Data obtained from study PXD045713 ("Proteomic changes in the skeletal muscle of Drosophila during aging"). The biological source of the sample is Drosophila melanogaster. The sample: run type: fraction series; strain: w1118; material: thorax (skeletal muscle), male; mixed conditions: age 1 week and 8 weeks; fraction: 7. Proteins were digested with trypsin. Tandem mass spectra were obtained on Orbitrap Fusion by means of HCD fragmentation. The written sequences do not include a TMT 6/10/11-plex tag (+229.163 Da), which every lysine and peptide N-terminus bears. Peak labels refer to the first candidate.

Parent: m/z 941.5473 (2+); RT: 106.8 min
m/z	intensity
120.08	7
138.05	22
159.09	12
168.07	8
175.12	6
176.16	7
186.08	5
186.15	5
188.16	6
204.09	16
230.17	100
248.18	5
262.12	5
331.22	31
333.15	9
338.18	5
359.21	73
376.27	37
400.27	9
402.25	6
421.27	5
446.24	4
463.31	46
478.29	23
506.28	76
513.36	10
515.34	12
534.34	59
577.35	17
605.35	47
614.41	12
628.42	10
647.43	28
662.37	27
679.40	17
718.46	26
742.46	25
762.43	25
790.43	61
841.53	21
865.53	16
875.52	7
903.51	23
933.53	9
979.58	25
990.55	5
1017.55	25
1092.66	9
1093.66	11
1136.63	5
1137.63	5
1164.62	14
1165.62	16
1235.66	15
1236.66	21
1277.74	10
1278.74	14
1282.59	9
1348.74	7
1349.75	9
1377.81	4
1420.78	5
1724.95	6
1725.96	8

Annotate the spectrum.
376.27 -> y1 +K; 463.31 -> y2 +S; 534.34 -> y3 +A; 647.43 -> y4 +I; 718.46 -> y5 +A; 865.53 -> y6 +F; 979.58 -> y7 +N; 1092.66 -> y8 +I; 1277.74 -> y10 +GQ; 359.21 -> b1 +E; 506.28 -> b2 +F; 605.35 -> b3 +V; 662.37 -> b4 +G; 790.43 -> b5 +Q; 903.51 -> b6 +I; 1017.55 -> b7 +N; 1164.62 -> b8 +F; 1235.66 -> b9 +A; 1348.74 -> b10 +I; 331.22 -> a1; 478.29 -> a2; 577.35 -> a3; 762.43 -> a5; 875.52 -> a6; 1136.63 -> a8; 262.12 -> NF internal; 333.15 -> NFA internal; 446.24 -> INFA internal; 120.08 -> imm. F; 230.17 -> tag ion; 1093.66 -> y8 M+1; 1137.63 -> a8 M+1; 1165.62 -> b8 M+1; 1236.66 -> b9 M+1; 1278.74 -> y10 M+1; 1349.75 -> b10 M+1

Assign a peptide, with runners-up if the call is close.
EFVGQINFAIASK
Reliability: high

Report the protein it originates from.
Protein disulfide-isomerase (Q9TWZ1), residues 283 to 295; it is shared, with other genes numbering 1.